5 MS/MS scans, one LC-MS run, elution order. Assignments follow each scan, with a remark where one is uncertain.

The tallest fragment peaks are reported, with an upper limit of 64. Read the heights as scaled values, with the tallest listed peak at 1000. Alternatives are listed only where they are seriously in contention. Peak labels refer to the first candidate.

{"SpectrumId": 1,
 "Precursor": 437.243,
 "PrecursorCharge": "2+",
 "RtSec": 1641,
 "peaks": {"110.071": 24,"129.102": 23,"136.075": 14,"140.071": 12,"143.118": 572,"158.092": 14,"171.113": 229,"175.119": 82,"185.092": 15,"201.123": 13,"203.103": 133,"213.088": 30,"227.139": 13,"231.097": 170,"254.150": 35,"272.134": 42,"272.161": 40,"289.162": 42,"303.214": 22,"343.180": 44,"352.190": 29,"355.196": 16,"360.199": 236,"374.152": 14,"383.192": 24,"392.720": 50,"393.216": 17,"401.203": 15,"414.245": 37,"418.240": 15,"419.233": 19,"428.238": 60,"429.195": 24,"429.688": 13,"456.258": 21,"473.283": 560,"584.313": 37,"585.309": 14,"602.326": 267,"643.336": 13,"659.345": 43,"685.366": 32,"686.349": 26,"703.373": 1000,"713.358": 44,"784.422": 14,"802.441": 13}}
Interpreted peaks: 175.119 (y1+ +R) | 289.162 (y2+ +N) | 360.199 (y3+ +A) | 473.283 (y4+ +L) | 602.326 (y5+ +Q[Deamidated]) | 703.373 (y6+ +T) | 352.190 (y6++) | 802.441 (y7+ +V) | 171.113 (b2+ +AV) | 272.161 (b3+ +T) | 401.203 (b4+ +Q[Deamidated]) | 158.092 (y1-NH3+) | 272.134 (y2-NH3+) | 456.258 (y4-NH3+) | 685.366 (y6-H2O+) | 686.349 (y6-NH3+) | 392.720 (y7-H2O++) | 393.216 (y7-NH3++) | 254.150 (b3-H2O+) | 383.192 (b4-H2O+) | 143.118 (a2+) | 428.238 (prec-H2O++) | 201.123 (int(VT)) | 203.103 (int(TQ[Deamidated]-CO)) | 213.088 (int(TQ[Deamidated]-H2O)) | 231.097 (int(TQ[Deamidated]))
Proposed peptides:
- AVTQ[Deamidated]LANR, 99%
Backbone bonds with an ion: 7 of 7

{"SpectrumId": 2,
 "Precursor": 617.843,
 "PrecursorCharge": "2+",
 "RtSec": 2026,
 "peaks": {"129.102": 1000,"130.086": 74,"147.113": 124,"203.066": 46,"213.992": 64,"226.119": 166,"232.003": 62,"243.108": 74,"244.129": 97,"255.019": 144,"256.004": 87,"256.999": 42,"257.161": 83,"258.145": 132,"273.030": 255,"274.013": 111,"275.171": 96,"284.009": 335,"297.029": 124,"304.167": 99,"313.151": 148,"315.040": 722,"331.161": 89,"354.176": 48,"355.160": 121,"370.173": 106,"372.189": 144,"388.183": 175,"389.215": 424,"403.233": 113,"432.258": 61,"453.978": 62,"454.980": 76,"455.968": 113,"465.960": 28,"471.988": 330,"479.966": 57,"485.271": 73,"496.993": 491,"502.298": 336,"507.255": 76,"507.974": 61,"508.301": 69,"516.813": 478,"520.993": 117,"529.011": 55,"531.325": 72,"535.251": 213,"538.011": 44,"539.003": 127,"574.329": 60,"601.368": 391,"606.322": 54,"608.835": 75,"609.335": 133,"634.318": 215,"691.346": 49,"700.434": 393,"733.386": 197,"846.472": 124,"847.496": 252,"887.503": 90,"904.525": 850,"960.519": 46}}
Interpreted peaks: 147.113 (y1+ +K) | 275.171 (y2+ +Q) | 389.215 (y3+ +N) | 502.298 (y4+ +I) | 601.368 (y5+ +V) | 700.434 (y6+ +V) | 847.496 (y7+ +F) | 904.525 (y8+ +G) | 516.813 (y9++ +K) | 574.329 (y10++ +N[Deamidated]) | 203.066 (b2+ +SN[Deamidated]) | 331.161 (b3+ +K) | 388.183 (b4+ +G) | 535.251 (b5+ +F) | 634.318 (b6+ +V) | 733.386 (b7+ +V) | 846.472 (b8+ +I) | 960.519 (b9+ +N) | 129.102 (y1-H2O+) | 130.086 (y1-NH3+) | 257.161 (y2-H2O+) | 258.145 (y2-NH3+) | 372.189 (y3-NH3+) | 485.271 (y4-NH3+) | 887.503 (y8-NH3+) | 508.301 (y9-NH3++) | 313.151 (b3-H2O+) | 370.173 (b4-H2O+) | 507.255 (a5+) | 606.322 (a6+) | 608.835 (prec-H2O++) | 609.335 (prec-NH3++) | 243.108 (int(NQ)) | 244.129 (int(N[Deamidated]K)) | 304.167 (int(GFV)) | 403.233 (int(GFVV)) | 432.258 (int(KGFV))
Proposed peptides:
- SN[Deamidated]KGFVVINQK, 99%
Backbone bonds with an ion: 10 of 10

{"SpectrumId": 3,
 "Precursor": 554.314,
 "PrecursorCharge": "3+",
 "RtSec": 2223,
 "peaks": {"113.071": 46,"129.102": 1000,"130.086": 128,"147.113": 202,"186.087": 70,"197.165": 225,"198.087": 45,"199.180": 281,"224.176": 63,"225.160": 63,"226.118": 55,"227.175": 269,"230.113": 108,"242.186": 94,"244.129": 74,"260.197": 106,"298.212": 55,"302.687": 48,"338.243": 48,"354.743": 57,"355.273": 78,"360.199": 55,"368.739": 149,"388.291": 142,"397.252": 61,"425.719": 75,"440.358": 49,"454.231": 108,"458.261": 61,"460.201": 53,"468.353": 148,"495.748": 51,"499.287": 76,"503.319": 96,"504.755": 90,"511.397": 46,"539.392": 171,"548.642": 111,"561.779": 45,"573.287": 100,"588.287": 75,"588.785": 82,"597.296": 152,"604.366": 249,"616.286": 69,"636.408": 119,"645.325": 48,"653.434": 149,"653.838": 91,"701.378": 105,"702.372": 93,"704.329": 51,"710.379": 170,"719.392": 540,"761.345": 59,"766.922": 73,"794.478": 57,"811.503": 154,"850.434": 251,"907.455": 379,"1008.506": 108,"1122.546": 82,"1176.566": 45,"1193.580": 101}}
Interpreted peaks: 147.113 (y1+ +K) | 260.197 (y2+ +I) | 388.291 (y3+ +K) | 503.319 (y4+ +D) | 604.366 (y5+ +T) | 302.687 (y5++) | 719.392 (y6+ +D) | 360.199 (y6++) | 850.434 (y7+ +M) | 425.719 (y7++) | 907.455 (y8+ +G) | 454.231 (y8++) | 1008.506 (y9+ +T) | 504.755 (y9++) | 1122.546 (y10+ +N) | 561.779 (y10++) | 1193.580 (y11+ +A) | 597.296 (y11++) | 653.838 (y12++ +I) | 710.379 (y13++ +L) | 766.922 (y14++ +I) | 242.186 (b2+ +KI) | 355.273 (b3+ +L) | 468.353 (b4+ +I) | 539.392 (b5+ +A) | 653.434 (b6+ +N) | 811.503 (b8+ +TG) | 701.378 (b13++) | 129.102 (y1-H2O+) | 130.086 (y1-NH3+) | 702.372 (y6-NH3+) | 495.748 (y9-H2O++) | 1176.566 (y11-NH3+) | 588.287 (y11-H2O++) | 588.785 (y11-NH3++) | 645.325 (y12-NH3++) | 224.176 (b2-H2O+) | 225.160 (b2-NH3+) | 338.243 (b3-NH3+) | 636.408 (b6-NH3+) | 368.739 (b7-H2O++) | 794.478 (b8-NH3+) | 397.252 (b8-H2O++) | 440.358 (a4+) | 511.397 (a5+) | 548.642 (prec-NH3+++) | 186.087 (int(AN)) | 199.180 (int(IL-CO)) | 227.175 (int(IL)) | 244.129 (int(DK)) | 298.212 (int(LIA)) | 458.261 (int(TDKI)) | 460.201 (int(DTDK))
Proposed peptides:
- KILIANTGMDTDKIK, 99%
Backbone bonds with an ion: 14 of 14

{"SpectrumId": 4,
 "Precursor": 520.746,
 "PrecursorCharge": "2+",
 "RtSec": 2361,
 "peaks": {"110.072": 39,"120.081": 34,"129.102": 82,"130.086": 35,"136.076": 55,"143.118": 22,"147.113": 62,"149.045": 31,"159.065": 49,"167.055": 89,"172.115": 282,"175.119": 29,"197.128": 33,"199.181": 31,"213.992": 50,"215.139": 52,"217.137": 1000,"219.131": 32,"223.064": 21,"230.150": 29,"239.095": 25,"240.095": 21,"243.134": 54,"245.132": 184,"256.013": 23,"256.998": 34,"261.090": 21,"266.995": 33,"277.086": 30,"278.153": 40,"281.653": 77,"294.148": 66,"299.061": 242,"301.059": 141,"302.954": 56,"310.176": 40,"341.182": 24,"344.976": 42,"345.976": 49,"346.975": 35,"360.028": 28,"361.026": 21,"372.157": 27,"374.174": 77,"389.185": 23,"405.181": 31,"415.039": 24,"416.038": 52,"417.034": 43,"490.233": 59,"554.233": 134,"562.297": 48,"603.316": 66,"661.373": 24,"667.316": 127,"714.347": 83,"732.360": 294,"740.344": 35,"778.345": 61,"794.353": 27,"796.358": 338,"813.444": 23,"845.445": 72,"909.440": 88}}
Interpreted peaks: 147.113 (y1+ +K) | 294.148 (y2+ +M[Oxidation]) | 554.233 (y4+ +ME) | 667.316 (y5+ +I) | 796.358 (y6+ +E) | 909.440 (y7+ +I) | 245.132 (b2+ +MI) | 374.174 (b3+ +E) | 129.102 (y1-H2O+) | 130.086 (y1-NH3+) | 230.150 (y2-CH4SO+) | 405.181 (y3-H2O+) | 490.233 (y4-CH4SO+) | 603.316 (y5-CH4SO+) | 732.360 (y6-CH4SO+) | 778.345 (y6-H2O+) | 845.445 (y7-CH4SO+) | 217.137 (a2+) | 215.139 (int(IE-CO)) | 243.134 (int(IE)) | 261.090 (int(ME)) | 277.086 (int(EM[Oxidation]))
Proposed peptides:
- MIEIMEM[Oxidation]K, 60%
- MIEIM[Oxidation]EMK, 40%
Too few site-determining ions to place the modification firmly.

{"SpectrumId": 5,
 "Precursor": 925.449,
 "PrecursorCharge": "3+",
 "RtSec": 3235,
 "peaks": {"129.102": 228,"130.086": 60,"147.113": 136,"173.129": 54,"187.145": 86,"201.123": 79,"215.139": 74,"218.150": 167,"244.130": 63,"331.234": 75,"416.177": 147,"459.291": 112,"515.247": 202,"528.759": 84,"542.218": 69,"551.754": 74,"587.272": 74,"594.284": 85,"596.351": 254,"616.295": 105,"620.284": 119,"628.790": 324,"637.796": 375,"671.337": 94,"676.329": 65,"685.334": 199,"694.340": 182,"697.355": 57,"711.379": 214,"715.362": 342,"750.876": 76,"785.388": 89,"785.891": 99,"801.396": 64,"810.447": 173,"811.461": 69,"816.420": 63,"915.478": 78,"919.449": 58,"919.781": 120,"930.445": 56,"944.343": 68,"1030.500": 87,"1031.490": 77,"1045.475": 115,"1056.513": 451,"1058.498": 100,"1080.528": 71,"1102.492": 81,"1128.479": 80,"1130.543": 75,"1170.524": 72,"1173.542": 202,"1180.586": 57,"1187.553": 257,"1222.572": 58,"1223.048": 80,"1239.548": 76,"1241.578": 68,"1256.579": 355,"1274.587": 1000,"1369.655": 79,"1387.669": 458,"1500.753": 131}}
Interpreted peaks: 147.113 (y1+ +K) | 218.150 (y2+ +A) | 331.234 (y3+ +I) | 459.291 (y4+ +Q) | 596.351 (y5+ +H) | 711.379 (y6+ +D) | 810.447 (y7+ +V) | 1056.513 (y9+ +MD) | 528.759 (y9++) | 1187.553 (y10+ +M) | 594.284 (y10++) | 801.396 (y14++) | 1030.500 (y19++) | 1130.543 (y21++ +TV) | 244.130 (b2+ +KD) | 416.177 (b4+ +GD) | 515.247 (b5+ +V) | 616.295 (b6+ +T) | 715.362 (b7+ +V) | 816.420 (b8+ +T) | 930.445 (b9+ +N) | 1045.475 (b10+ +D) | 1102.492 (b11+ +G) | 551.754 (b11++) | 1173.542 (b12+ +A) | 587.272 (b12++) | 1274.587 (b13+ +T) | 637.796 (b13++) | 1387.669 (b14+ +I) | 694.340 (b14++) | 1500.753 (b15+ +L) | 750.876 (b15++) | 1222.572 (b23++) | 129.102 (y1-H2O+) | 130.086 (y1-NH3+) | 201.123 (y2-NH3+) | 1170.524 (y10-NH3+) | 697.355 (b7-H2O+) | 1256.579 (b13-H2O+) | 628.790 (b13-H2O++) | 1369.655 (b14-H2O+) | 685.334 (b14-H2O++) | 785.388 (b16-H2O++) | 785.891 (b16-NH3++) | 919.449 (prec-H2O+++) | 919.781 (prec-NH3+++) | 187.145 (int(TI-CO)) | 215.139 (int(TI))
Proposed peptides:
- KDGDVTVTNDGATILSMMDVDHQIAK, 99%
Backbone bonds with an ion: 22 of 25

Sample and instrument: Derived from Homo sapiens. MS/MS fragmentation: HCD.